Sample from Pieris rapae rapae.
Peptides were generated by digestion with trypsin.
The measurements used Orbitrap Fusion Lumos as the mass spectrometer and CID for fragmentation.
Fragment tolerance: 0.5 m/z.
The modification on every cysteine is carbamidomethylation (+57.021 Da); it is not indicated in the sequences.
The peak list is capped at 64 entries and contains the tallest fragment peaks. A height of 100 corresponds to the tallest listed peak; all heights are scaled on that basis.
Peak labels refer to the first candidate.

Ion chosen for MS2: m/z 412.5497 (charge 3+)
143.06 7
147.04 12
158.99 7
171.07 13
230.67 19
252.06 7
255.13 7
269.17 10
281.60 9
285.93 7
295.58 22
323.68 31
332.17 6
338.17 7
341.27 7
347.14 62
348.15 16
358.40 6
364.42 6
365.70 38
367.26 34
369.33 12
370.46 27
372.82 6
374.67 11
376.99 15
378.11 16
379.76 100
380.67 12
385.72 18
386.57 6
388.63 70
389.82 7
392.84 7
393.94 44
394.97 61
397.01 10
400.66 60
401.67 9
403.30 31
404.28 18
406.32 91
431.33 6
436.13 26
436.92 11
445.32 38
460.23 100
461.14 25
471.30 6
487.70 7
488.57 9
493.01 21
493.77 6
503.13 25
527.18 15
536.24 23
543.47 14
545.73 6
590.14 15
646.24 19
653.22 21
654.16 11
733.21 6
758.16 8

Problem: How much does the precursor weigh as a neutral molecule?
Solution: 1234.627 Da, found by subtracting 1.00728 from the m/z and multiplying the difference by 3.

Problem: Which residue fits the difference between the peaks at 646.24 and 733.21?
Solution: The interval measures 86.97 and matches serine (S), residue mass 87.03.

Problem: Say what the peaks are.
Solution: [(147.04, "y_1"), (158.99, "imm(W)"), (230.67, "y_4(2+)"), (252.06, "b_5(2+)"), (295.58, "b_6(2+)"), (323.68, "y_5(2+)"), (347.14, "y_3"), (367.26, "y_6(2+)"), (379.76, "b_7-18(2+)"), (388.63, "b_7(2+)"), (436.13, "b_8-18(2+)"), (445.32, "b_8(2+)"), (460.23, "y_4"), (461.14, "y_4 M+1"), (488.57, "b_9(2+)"), (503.13, "b_5"), (536.24, "b_10-18(2+)"), (590.14, "b_6"), (646.24, "y_5"), (733.21, "y_6")]

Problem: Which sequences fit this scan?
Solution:
1. RGSSDSWLSIK 99%

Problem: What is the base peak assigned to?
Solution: Assignment for m/z 460.23: y_4, i.e. the last 4 residues (LSIK), charge 1+.

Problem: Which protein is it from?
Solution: Uncharacterized protein (PIBRA_LOCUS324, A0A9P0SHD0, Pieris brassicae), residues 398 to 408.

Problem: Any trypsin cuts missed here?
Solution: 1, after R1.